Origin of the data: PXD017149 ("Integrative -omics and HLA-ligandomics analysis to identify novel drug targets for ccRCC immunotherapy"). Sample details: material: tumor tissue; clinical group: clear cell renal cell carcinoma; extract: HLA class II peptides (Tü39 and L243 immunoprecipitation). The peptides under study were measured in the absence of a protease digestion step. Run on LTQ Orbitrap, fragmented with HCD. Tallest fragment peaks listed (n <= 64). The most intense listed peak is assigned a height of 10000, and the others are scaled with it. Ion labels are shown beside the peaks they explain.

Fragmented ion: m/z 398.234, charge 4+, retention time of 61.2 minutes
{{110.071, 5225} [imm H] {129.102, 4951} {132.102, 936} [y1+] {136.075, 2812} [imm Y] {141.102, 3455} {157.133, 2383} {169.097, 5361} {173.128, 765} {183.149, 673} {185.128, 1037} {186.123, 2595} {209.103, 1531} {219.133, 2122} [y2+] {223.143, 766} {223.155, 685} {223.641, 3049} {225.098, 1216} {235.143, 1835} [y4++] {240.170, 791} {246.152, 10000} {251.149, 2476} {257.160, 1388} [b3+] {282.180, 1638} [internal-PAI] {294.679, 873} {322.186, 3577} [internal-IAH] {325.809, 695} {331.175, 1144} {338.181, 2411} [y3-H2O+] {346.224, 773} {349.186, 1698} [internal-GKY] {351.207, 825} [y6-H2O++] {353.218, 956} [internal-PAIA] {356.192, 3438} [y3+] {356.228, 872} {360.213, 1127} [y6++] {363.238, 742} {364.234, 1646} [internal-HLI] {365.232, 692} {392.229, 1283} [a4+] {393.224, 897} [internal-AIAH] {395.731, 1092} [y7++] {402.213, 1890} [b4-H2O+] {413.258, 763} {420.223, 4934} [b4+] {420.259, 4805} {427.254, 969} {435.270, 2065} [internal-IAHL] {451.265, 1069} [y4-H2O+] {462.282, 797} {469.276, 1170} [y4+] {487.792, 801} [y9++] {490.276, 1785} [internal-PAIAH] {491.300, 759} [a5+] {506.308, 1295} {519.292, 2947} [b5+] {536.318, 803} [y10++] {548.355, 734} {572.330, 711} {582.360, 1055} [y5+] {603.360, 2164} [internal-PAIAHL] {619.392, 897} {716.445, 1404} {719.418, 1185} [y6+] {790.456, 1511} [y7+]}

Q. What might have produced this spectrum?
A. AGKYVPAIAHLIHSL
How sure: 0.99
Close rivals: none in contention

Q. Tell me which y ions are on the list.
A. y1, y2, y3, y4, y5, y6, y7, y9 and y10.

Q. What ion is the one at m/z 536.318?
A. The peak at m/z 536.318 comes from y10++, that is, the last 10 residues (PAIAHLIHSL), charge 2+.

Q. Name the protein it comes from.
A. Probable serine carboxypeptidase CPVL (CPVL, Q9H3G5), residues 206 to 220.